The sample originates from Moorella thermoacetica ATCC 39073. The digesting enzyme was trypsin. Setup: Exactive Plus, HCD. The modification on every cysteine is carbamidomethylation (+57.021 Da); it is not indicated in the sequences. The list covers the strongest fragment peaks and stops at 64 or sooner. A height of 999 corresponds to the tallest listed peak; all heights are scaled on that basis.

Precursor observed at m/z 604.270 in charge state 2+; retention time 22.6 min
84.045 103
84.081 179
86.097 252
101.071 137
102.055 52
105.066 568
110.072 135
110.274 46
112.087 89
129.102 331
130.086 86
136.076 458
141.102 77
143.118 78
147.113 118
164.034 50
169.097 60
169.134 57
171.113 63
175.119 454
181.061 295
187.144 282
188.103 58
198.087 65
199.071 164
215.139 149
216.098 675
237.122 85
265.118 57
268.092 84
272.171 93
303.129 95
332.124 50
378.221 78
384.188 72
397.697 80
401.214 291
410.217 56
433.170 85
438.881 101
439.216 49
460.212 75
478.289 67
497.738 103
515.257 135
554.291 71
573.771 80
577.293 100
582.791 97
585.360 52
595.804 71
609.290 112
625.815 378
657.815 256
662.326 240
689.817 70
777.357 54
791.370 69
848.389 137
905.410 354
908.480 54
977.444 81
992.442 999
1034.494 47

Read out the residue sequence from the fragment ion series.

Precursor m/z = 604.270, charge = 2+, neutral mass = 1206.525 Da.

From the C-terminus, the y series, with water plus one proton (19.018) as its origin:
y1 175.119: +156.101 = R
y3 401.214: +226.095 = tentatively E + P, order unknown
y4 515.257: +114.043 = N
y5 662.326: +147.069 = F
y6 791.370: +129.044 = E
y7 848.389: +57.019 = G
y8 905.410: +57.021 = G
y9 992.442: +87.032 = S
What is left from the last y ion to MH+: 215.09 = tentatively N + T, or Q + S, order unknown

b ladder from the N-terminus, baseline proton = 1.007:
b2 216.098: +215.091 = tentatively N + T, or Q + S, order unknown
b3 303.129: +87.031 = S

Result: <gap 215.091>SGGEFN<gap 226.095>R, incomplete where a mass is shown.

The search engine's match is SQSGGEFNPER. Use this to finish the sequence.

- SQ: calculated 215.091, observed 215.091
- PE: calculated 226.095, observed 226.095
Peptide mass: 1206.527 Da (calculated).

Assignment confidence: 99%
Fragment matches: Imm-E-18 at 84.045; Imm-Q at 101.071; Imm-E at 102.055; Imm-R-17 at 112.087; y1 at 175.119; a2 at 188.103; b2-18 at 198.087; b2-17 at 199.071; b2 at 216.098; b3 at 303.129; y3-17 at 384.188; y3 at 401.214; y4 at 515.257; y5 at 662.326; y6 at 791.370; y7 at 848.389; y8 at 905.410; y9 at 992.442